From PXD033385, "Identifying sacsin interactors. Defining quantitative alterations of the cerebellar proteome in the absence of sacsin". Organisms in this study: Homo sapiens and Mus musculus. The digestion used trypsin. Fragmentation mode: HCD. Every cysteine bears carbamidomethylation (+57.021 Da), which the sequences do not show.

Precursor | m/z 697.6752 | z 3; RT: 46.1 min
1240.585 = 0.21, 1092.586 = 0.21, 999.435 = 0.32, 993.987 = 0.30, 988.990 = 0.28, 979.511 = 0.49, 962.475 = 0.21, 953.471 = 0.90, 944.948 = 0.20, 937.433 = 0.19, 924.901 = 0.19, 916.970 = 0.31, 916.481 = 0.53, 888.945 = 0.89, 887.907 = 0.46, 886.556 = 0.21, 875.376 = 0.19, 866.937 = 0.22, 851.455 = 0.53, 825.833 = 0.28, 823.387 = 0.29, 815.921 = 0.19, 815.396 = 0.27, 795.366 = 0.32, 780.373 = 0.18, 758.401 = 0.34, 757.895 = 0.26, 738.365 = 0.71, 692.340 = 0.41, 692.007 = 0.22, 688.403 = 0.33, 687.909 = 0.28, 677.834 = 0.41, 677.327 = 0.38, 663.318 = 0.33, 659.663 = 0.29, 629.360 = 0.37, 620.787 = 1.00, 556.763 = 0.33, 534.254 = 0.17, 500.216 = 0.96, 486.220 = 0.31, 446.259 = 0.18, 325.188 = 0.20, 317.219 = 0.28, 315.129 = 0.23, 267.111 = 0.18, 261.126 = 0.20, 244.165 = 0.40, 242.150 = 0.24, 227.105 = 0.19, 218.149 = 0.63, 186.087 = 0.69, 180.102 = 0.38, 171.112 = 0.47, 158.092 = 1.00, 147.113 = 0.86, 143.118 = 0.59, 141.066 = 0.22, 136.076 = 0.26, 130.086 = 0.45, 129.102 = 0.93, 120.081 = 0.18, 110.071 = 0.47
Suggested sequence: NAEFDRHEIQIYEEVAK, 99%
Modified residues: none
Theoretical neutral mass: 2090.0069 Da
Precursor mass error: -1.5 ppm
Bonds covered: 12 of 16
Precursor neutral mass: 2090.004 Da
Residues whose order the peaks leave open: F4-D5, R6-E8, Y12-E13
Ions assigned:
Imm-H 110.071
Imm-F 120.081
y1-H2O 129.102
y1-NH3 130.086
Imm-Y 136.076
internal VA-CO 143.118
y1 147.113
a2 158.092
internal VA 171.112
b2 186.087
y2 218.149
internal IQ 242.150
internal HE 267.111
b3 315.129
y3 317.219
y4 446.259
b8^2+ 500.216
internal QIYE 534.254
b9^2+ 556.763
b10^2+ 620.787
y16^3+ 659.663
b11^2+ 677.327
b11^2+ M+1 677.834
precursor-NH3^3+ 692.007
precursor-NH3^3+ M+1 692.340
y6 738.365
y12^2+ 757.895
y12^2+ M+1 758.401
b13^2+ 823.387
y7 851.455
b14^2+ 887.907
y14^2+ 888.945
b15^2+ 937.433
y15-NH3^2+ 944.948
y15^2+ 953.471
y8-NH3 962.475
y8 979.511
y16^2+ 988.990
b8 999.435
y9 1092.586
b10 1240.585